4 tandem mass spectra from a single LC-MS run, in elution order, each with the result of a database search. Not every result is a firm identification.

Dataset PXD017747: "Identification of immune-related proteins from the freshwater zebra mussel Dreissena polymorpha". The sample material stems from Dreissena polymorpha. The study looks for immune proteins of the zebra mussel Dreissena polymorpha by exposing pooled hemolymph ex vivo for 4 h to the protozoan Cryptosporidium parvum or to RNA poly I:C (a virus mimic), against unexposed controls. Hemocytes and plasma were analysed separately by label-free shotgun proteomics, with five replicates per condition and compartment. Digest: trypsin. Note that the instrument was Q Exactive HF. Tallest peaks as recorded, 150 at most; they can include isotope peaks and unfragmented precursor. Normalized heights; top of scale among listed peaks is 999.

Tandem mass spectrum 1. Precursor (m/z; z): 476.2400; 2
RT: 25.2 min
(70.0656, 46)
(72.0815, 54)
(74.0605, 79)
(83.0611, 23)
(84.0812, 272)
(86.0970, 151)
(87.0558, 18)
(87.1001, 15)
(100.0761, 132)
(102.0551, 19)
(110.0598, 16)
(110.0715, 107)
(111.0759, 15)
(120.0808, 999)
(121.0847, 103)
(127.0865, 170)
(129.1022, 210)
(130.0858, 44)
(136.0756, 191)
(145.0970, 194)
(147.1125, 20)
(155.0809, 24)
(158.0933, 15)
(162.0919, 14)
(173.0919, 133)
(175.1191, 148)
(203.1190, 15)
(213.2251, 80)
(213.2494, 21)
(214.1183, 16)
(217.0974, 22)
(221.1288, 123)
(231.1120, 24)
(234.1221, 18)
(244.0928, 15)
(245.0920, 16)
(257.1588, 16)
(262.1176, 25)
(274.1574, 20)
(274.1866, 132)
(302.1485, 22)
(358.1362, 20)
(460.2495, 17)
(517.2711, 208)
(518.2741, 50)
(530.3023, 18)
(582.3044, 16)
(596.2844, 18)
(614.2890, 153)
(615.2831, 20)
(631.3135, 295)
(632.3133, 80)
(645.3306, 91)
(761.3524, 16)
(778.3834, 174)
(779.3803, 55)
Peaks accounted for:
* 72.0815 = V immonium
* 74.0605 = T immonium
* 87.0558 = N immonium
* 102.0551 = E immonium
* 120.0808 = F immonium
* 121.0847 = F immonium isotope
* 145.0970 = a2
* 155.0809 = b2-H2O
* 158.0933 = y1-NH3
* 173.0919 = b2
* 175.1191 = y1
* 234.1221 = int FN-CO
* 244.0928 = int GGE
* 257.1588 = y2-NH3
* 262.1176 = int FN
* 274.1866 = y2
* 302.1485 = b3-H2O
* 358.1362 = int NGGE
* 460.2495 = y4
* 517.2711 = y5
* 518.2741 = y5 isotope
* 614.2890 = y6-NH3
* 631.3135 = y6
* 632.3133 = y6 isotope
* 761.3524 = y7-NH3
* 778.3834 = y7
* 779.3803 = y7 isotope
Potential peptides:
1) ATFNGGEVR selected as M+1 [99%]
Share of listed intensity explained: 62%
Observed mass: 950.465 Da (M+1 peak)

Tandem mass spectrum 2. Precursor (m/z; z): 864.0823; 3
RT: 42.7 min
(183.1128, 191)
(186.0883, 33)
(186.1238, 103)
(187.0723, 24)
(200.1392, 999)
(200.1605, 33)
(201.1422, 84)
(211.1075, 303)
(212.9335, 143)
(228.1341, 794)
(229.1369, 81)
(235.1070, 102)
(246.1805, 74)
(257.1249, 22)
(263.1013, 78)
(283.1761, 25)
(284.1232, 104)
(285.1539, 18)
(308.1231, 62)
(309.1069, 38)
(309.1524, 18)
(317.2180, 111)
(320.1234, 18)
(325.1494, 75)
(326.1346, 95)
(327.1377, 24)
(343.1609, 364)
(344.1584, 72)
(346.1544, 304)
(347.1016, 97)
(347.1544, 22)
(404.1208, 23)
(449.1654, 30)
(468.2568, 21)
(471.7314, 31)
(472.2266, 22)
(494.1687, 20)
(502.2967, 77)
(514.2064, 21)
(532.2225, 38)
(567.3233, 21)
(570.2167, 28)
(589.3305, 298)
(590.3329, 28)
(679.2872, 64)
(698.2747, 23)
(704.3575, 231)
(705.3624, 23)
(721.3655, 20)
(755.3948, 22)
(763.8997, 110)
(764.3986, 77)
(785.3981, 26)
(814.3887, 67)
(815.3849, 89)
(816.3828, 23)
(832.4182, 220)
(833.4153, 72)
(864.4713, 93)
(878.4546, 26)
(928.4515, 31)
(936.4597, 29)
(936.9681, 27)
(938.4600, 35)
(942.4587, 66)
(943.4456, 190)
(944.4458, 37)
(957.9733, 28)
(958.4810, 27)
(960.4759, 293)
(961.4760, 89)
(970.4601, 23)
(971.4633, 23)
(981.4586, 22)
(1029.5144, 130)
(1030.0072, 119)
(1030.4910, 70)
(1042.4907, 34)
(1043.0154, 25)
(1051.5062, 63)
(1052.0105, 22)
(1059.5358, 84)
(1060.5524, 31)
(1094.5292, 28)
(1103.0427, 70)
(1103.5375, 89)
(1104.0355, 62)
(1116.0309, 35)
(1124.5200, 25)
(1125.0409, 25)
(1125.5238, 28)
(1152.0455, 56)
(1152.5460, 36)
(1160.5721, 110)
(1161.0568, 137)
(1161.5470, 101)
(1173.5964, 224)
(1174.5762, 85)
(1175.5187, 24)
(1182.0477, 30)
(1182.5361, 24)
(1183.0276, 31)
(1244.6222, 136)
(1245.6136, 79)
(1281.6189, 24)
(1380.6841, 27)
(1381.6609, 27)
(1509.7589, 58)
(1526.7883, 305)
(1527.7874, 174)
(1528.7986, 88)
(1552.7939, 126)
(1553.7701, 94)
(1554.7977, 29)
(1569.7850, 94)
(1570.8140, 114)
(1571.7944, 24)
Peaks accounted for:
* 200.1392 = a2
* 201.1422 = a2 isotope
* 211.1075 = b2-NH3
* 228.1341 = b2
* 229.1369 = b2 isotope
* 246.1805 = y2
* 283.1761 = int GKP
* 285.1539 = int GK[Formyl]A
* 317.2180 = y3
* 320.1234 = int DFG
* 325.1494 = b3-H2O
* 326.1346 = b3-NH3
* 327.1377 = b3-NH3 isotope
* 343.1609 = b3
* 346.1544 = int C[Carbamidomethyl]GK
* 347.1016 = int GEC[Carbamidomethyl]
* 347.1544 = int C[Carbamidomethyl]GK isotope
* 404.1208 = int GEC[Carbamidomethyl]G
* 449.1654 = int DFGE
* 494.1687 = int FGEC[Carbamidomethyl]
* 785.3981 = y15++
* 957.9733 = y18++
* 958.4810 = y18++ isotope
* 1042.4907 = y20-NH3++
* 1116.0309 = y21-NH3++
* 1175.5187 = b11
* 1182.0477 = y22++
* 1569.7850 = y15
Potential peptides:
1) NLDFGEC[Carbamidomethyl]GKPGK[Formyl]ANVQQDTGEAVK [25%]
2) NIDFGEC[Carbamidomethyl]GKPGK[Formyl]ANVQQDTGEAVK [5%]
Observed mass: 2589.225 Da

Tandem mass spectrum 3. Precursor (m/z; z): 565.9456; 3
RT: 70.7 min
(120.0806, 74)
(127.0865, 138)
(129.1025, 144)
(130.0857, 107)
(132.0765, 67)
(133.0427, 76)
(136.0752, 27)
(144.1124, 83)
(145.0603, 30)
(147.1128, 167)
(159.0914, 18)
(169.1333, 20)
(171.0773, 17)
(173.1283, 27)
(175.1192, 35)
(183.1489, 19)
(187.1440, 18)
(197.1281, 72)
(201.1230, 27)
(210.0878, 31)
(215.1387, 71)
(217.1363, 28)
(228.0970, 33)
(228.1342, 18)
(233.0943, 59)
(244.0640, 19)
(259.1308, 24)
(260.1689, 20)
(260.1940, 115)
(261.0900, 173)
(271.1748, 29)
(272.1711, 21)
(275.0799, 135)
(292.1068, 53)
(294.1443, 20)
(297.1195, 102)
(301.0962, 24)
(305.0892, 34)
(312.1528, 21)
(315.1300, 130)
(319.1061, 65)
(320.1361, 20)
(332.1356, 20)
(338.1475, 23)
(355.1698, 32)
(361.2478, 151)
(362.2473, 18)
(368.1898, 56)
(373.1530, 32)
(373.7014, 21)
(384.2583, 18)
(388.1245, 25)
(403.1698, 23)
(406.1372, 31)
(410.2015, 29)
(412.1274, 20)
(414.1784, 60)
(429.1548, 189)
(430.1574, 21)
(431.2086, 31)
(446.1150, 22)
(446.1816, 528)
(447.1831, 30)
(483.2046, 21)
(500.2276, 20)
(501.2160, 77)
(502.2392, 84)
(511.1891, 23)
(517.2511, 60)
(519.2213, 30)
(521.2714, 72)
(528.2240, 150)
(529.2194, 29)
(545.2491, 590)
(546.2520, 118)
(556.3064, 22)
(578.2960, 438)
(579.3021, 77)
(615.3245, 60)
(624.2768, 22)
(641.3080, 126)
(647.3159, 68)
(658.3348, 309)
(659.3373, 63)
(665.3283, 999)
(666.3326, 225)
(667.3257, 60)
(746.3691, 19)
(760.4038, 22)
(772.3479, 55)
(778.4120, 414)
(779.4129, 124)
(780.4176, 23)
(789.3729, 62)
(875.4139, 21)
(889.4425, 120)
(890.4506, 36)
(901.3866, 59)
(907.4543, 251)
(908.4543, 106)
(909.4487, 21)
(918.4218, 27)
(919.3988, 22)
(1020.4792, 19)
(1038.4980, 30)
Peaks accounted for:
* 129.1025 = y1-H2O
* 130.0857 = y1-NH3
* 133.0427 = C(cam) immonium
* 145.0603 = int SG
* 147.1128 = y1
* 173.1283 = int LS-CO
* 187.1440 = int TL-CO
* 197.1281 = int TL-H2O
* 201.1230 = int LS
* 215.1387 = int TL
* 233.0943 = int ME-CO
* 260.1940 = y2
* 261.0900 = int ME
* 271.1748 = int K[Carbamyl]V
* 275.0799 = b2
* 301.0962 = int GC[Carbamidomethyl]T-H2O
* 305.0892 = int SGC[Carbamidomethyl]
* 319.1061 = int GC[Carbamidomethyl]T
* 332.1356 = int C[Carbamidomethyl]K[Carbamyl]
* 361.2478 = y3
* 362.2473 = y3 isotope
* 384.2583 = int K[Carbamyl]VL
* 406.1372 = int SGC[Carbamidomethyl]T
* 429.1548 = b3-NH3
* 430.1574 = b3-NH3 isotope
* 431.2086 = int C[Carbamidomethyl]K[Carbamyl]V
* 446.1816 = b3
* 447.1831 = b3 isotope
* 517.2511 = a4
* 521.2714 = y4
* 528.2240 = b4-NH3
* 545.2491 = b4
* 546.2520 = b4 isotope
* 578.2960 = y5
* 579.3021 = y5 isotope
* 641.3080 = b5-NH3
* 647.3159 = y6-H2O
* 658.3348 = b5
* 659.3373 = b5 isotope
* 665.3283 = y6
* 666.3326 = y6 isotope
* 760.4038 = y7-H2O
* 772.3479 = b6-NH3
* 778.4120 = y7
* 779.4129 = y7 isotope
* 780.4176 = y7 2nd isotope
* 789.3729 = b6
* 889.4425 = y8-H2O
* 890.4506 = y8-H2O isotope
* 901.3866 = b7-NH3
* 907.4543 = y8
* 908.4543 = y8 isotope
* 918.4218 = b7
* 1020.4792 = y9-H2O
* 1038.4980 = y9
Potential peptides:
1) NC[Carbamidomethyl]K[Carbamyl]VLMELSGC[Carbamidomethyl]TLK [90%]
Share of listed intensity explained: 79%
Observed mass: 1694.815 Da

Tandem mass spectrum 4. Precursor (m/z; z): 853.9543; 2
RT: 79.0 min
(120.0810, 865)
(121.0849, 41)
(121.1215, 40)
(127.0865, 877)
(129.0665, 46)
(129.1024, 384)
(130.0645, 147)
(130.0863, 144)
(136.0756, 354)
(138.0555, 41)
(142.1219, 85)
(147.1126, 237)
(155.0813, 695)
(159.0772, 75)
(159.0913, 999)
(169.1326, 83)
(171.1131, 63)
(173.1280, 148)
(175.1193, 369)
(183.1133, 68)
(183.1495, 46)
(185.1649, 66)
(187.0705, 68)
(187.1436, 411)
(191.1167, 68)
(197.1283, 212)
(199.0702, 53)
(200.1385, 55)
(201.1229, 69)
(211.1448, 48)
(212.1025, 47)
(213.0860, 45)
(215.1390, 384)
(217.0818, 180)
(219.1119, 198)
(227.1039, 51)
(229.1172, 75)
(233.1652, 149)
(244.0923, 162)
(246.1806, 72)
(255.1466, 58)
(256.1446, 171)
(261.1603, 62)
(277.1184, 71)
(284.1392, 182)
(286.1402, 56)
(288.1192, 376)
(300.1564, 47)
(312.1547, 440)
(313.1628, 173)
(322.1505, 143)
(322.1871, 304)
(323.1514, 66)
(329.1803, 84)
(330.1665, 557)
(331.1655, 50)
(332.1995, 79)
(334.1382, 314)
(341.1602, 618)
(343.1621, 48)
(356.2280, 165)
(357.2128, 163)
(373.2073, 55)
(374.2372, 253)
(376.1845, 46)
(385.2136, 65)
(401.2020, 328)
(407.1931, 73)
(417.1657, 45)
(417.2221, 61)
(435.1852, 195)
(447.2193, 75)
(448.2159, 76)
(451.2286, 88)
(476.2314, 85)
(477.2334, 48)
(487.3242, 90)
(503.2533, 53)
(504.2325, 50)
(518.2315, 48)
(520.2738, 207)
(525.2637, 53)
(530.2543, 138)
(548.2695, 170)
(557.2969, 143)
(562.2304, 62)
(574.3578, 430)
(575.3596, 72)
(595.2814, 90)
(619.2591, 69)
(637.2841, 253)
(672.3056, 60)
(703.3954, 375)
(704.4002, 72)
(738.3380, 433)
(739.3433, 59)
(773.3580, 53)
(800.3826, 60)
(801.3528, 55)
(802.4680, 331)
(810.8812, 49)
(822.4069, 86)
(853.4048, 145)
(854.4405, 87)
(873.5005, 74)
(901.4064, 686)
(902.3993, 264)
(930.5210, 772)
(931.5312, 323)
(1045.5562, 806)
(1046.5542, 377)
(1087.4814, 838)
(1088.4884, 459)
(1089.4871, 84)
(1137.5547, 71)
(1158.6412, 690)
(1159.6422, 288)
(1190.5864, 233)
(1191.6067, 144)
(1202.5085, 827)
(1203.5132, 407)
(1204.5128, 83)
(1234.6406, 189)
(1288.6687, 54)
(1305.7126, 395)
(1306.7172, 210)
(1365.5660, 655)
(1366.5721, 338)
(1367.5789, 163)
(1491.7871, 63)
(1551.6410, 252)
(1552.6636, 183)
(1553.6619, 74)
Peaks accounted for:
* 120.0810 = F immonium
* 121.0849 = F immonium isotope
* 129.1024 = y1-H2O
* 130.0863 = y1-NH3
* 147.1126 = y1
* 187.1436 = a2
* 197.1283 = b2-H2O
* 215.1390 = b2
* 244.0923 = int DGA
* 246.1806 = y2
* 286.1402 = int LDG
* 288.1192 = int TDA
* 300.1564 = int AVE
* 312.1547 = b3-H2O
* 329.1803 = int SLQ
* 330.1665 = b3
* 332.1995 = int AFL
* 334.1382 = int DAF
* 343.1621 = int DGAV
* 356.2280 = y3-H2O
* 357.2128 = y3-NH3
* 373.2073 = a4
* 374.2372 = y3
* 376.1845 = int FLD
* 401.2020 = b4
* 435.1852 = int TDAF
* 487.3242 = y4
* 520.2738 = a5
* 530.2543 = b5-H2O
* 548.2695 = b5
* 574.3578 = y5
* 575.3596 = y5 isotope
* 703.3954 = y6
* 704.4002 = y6 isotope
* 802.4680 = y7
* 873.5005 = y8
* 930.5210 = y9
* 931.5312 = y9 isotope
* 1045.5562 = y10
* 1046.5542 = y10 isotope
* 1158.6412 = y11
* 1159.6422 = y11 isotope
* 1288.6687 = y12-NH3
* 1305.7126 = y12
* 1306.7172 = y12 isotope
* 1491.7871 = y14
Potential peptides:
1) LTDAFLDGAVESLQVK selected as M+1 [99%]
Share of listed intensity explained: 43%
Observed mass: 1705.894 Da (M+1 peak)